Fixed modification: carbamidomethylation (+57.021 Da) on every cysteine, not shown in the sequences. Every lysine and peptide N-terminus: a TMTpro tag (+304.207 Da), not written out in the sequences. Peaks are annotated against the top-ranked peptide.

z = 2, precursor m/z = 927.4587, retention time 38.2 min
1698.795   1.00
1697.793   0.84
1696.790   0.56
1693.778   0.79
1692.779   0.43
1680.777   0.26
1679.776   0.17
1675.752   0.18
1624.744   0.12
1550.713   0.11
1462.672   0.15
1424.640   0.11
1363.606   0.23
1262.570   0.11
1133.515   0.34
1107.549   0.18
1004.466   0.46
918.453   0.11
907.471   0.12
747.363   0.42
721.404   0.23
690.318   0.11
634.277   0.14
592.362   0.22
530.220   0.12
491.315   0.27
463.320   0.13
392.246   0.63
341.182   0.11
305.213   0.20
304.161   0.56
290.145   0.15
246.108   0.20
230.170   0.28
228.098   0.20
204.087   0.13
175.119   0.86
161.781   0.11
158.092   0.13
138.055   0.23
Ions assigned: {"158.092": "y1-NH3+", "175.119": "y1+", "304.161": "y2+", "305.213": "tag ion", "392.246": "b1+", "463.320": "a2+", "491.315": "b2+", "530.220": "y4-NH3+", "592.362": "b3+", "634.277": "y5+", "721.404": "b4+", "747.363": "y6+", "907.471": "b6+", "918.453": "precursor-H2O++", "1004.466": "y9+", "1107.549": "b8+", "1133.515": "y10+", "1363.606": "y12+", "1462.672": "y13+"}
Candidates:
1. SVTEQ[+0.9840]GAELSNEER (0.99)
Modifications: deamidation on Q5
Elemental formula: C69[13C]7H125N19[15N]2O32
Mass error: +2.9 ppm
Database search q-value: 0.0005
Neutral mass: 1852.903 Da

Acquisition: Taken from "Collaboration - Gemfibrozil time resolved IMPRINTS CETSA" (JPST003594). This sample is of Homo sapiens origin. Conditions of this sample: strain: PC3; fraction: 17. The sample was digested using trypsin. The instrument in this experiment was Q Exactive; ions were fragmented by HCD.